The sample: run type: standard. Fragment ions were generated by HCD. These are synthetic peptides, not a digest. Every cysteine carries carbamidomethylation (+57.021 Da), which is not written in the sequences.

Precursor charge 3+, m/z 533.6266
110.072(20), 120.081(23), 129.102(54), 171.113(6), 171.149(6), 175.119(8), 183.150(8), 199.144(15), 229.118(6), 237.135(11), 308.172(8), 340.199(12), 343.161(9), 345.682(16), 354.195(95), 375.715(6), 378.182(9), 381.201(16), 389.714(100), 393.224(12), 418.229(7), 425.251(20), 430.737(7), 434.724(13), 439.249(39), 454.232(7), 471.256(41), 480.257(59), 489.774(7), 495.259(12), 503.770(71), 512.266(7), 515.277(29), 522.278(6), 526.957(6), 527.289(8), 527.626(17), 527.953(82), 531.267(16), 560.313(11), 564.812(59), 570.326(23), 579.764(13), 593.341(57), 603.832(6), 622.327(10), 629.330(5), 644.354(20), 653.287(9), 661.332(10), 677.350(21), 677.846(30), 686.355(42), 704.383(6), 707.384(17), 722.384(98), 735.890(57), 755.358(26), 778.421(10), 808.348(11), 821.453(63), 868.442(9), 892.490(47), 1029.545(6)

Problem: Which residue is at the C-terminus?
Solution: Arginine, written R.

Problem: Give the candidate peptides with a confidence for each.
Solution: KVQDVHAVEISAFR
Conf.: high

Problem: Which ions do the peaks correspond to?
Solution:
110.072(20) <H immonium>, 120.081(23) <F immonium>, 129.102(54) <none>, 171.113(6) <int AV>, 171.149(6) <none>, 175.119(8) <y1+>, 183.150(8) <none>, 199.144(15) <none>, 229.118(6) <int VE>, 237.135(11) <int VH>, 308.172(8) <int VHA>, 340.199(12) <none>, 343.161(9) <int VQD>, 345.682(16) <b6-NH3++>, 354.195(95) <b6++>, 375.715(6) <none>, 378.182(9) <none>, 381.201(16) <b7-NH3++>, 389.714(100) <b7++>, 393.224(12) <y3+>, 418.229(7) <none>, 425.251(20) <none>, 430.737(7) <b8-NH3++>, 434.724(13) <none>, 439.249(39) <b8++>, 454.232(7) <b4-NH3+>, 471.256(41) <b4+>, 480.257(59) <y4+>, 489.774(7) <none>, 495.259(12) <b9-NH3++>, 503.770(71) <b9++>, 512.266(7) <none>, 515.277(29) <y9++>, 522.278(6) <none>, 526.957(6) <none>, 527.289(8) <none>, 527.626(17) <precursor-H2O+++>, 527.953(82) <precursor-NH3+++>, 531.267(16) <none>, 560.313(11) <b10++>, 564.812(59) <y10++>, 570.326(23) <b5+>, 579.764(13) <none>, 593.341(57) <y5+>, 603.832(6) <b11++>, 622.327(10) <y11++>, 629.330(5) <none>, 644.354(20) <none>, 653.287(9) <none>, 661.332(10) <none>, 677.350(21) <y12-H2O++>, 677.846(30) <y12-NH3++>, 686.355(42) <y12++>, 704.383(6) <none>, 707.384(17) <b6+>, 722.384(98) <y6+>, 735.890(57) <y13++>, 755.358(26) <none>, 778.421(10) <b7+>, 808.348(11) <none>, 821.453(63) <y7+>, 868.442(9) <none>, 892.490(47) <y8+>, 1029.545(6) <y9+>

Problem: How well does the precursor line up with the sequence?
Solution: We calculate m/z 533.6265, so the error is +0.2 ppm.